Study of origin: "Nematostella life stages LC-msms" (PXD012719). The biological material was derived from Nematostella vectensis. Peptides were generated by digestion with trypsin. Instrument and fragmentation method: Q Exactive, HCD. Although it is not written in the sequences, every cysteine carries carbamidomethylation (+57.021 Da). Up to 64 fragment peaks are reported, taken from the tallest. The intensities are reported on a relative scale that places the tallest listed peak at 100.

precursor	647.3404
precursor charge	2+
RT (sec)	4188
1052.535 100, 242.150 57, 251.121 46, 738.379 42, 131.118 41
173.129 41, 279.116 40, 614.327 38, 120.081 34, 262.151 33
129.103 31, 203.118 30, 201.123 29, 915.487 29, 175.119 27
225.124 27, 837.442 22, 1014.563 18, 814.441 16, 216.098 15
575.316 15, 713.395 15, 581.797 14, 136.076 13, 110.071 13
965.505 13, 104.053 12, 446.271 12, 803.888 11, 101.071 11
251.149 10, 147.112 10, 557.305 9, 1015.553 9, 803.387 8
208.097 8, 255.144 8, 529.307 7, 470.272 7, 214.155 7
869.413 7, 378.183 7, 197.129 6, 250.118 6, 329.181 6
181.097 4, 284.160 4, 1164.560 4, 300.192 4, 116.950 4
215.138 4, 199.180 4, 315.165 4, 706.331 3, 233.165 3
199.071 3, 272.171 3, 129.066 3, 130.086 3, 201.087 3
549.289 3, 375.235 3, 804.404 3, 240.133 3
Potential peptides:
1) IQSQVYEALSR	firm, 99%
Modified residues: none
Formula: C56H92N16O19
Monoisotopic mass: 1292.6725 Da
Bonds covered: 9 of 10
Organism: Nematostella vectensis
Order taken from the database: I1-Q2
Fragment annotation:
101.071	immonium Q
136.076	immonium Y
175.119	y1
214.155	a2
225.124	b2-NH3
242.150	b2
262.151	y2
315.165	internal SQV
329.181	b3
375.235	y3
446.271	y4
557.305	y5-H2O
575.316	y5
581.797	y10-H2O(2+)
738.379	y6
837.442	y7
965.505	y8
1052.535	y9